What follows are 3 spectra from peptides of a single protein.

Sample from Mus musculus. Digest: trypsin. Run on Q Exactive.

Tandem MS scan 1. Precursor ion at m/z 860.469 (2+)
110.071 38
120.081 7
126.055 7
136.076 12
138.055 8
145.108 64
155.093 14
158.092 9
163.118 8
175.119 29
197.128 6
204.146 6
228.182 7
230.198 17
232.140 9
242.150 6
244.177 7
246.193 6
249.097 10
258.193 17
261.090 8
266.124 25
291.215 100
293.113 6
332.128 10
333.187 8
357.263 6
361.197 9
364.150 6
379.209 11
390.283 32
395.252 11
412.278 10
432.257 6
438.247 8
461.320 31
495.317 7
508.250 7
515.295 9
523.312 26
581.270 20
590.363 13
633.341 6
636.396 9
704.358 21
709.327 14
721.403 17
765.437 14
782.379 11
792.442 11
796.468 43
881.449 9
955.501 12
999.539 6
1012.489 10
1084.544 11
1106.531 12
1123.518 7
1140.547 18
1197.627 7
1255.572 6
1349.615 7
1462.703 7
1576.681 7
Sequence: (itraq4)-IHQIEYAMEAVK(itraq4), 99%
Fragment matches:
- y1+, 291.22
- intact tag, 145.11
- immonium H, 110.07
- y2+, 390.28
- y3+, 461.32
- b3+, 523.31
- internal HQ, 266.12
- a1+, 230.20
- b1+, 258.19
- y5+, 721.40
- b5+, 765.44
- y4+, 590.36
- immonium Y, 136.08
- y7+, 955.50
- b2+, 395.25
- y6+, 792.44
- internal HQI, 379.21
- y8+, 1084.54
- internal AME, 332.13
- b4+, 636.40
- internal ME, 261.09
- a3+, 495.32
- y9+, 1197.63
- internal HQIE, 508.25
- b7+, 999.54
- internal QI, 242.15
- internal EYA, 364.15
- internal EY, 293.11

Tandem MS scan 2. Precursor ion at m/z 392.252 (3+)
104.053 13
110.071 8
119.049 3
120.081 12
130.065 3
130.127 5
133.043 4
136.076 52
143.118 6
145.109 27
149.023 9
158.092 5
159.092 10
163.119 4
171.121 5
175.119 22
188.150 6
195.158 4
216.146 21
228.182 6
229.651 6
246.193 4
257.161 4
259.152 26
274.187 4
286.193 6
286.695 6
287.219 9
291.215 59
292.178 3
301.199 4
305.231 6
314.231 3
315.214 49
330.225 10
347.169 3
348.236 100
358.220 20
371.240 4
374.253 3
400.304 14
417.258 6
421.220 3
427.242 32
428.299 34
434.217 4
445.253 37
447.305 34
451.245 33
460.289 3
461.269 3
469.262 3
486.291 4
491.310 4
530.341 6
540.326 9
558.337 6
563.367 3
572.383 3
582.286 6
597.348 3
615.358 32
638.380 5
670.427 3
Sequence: (itraq4)-NVSIGIVGK(itraq4), 99%
Fragment matches:
- y2+, 348.24
- y1+, 291.22
- b3+, 445.25
- y3+, 447.31
- b5+, 615.36
- b3-H2O+, 427.24
- intact tag, 145.11
- b1+, 259.15
- b2+, 358.22
- a2+, 330.23
- b4-H2O+, 540.33
- a3+, 417.26
- a4+, 530.34
- b4+, 558.34
- y1-NH3+, 274.19
- b5-H2O+, 597.35

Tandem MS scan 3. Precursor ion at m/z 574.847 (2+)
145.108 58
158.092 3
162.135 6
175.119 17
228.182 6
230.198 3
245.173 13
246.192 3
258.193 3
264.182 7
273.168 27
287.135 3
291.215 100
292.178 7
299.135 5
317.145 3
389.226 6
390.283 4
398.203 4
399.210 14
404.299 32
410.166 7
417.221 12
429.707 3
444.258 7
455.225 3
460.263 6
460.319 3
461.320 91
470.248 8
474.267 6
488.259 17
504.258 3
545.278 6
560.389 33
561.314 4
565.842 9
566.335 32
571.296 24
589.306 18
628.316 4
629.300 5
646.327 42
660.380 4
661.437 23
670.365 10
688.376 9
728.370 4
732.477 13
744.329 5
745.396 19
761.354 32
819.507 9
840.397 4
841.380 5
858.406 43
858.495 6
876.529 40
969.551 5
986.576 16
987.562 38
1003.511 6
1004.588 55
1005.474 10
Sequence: (itraq4)-QGSATVGLK(itraq4), 99%
Fragment matches:
- y1+, 291.22
- y3+, 461.32
- intact tag, 145.11
- y8+, 876.53
- y4+, 560.39
- y2+, 404.30
- parent-NH3++, 566.34
- b1+, 273.17
- b5-H2O+, 571.30
- y5+, 661.44
- b7+, 745.40
- b5+, 589.31
- b4+, 488.26
- b3-H2O+, 399.21
- a1+, 245.17
- y6+, 732.48
- b3+, 417.22
- b6-H2O+, 670.37
- y7+, 819.51
- parent-H2O++, 565.84
- b6+, 688.38
- b4-H2O+, 470.25
- a4+, 460.26
- a3+, 389.23
- b7-NH3+, 728.37
- a5+, 561.31
- a6+, 660.38
- internal GSAT, 317.15

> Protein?
Proteasome subunit alpha type-1 (Psma1, Q9R1P4).

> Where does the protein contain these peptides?
IHQIEYAMEAVK (19-30), QGSATVGLK (31-39), NVSIGIVGK (209-217).

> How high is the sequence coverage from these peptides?
Sequence coverage: 30/263 residues, 11%.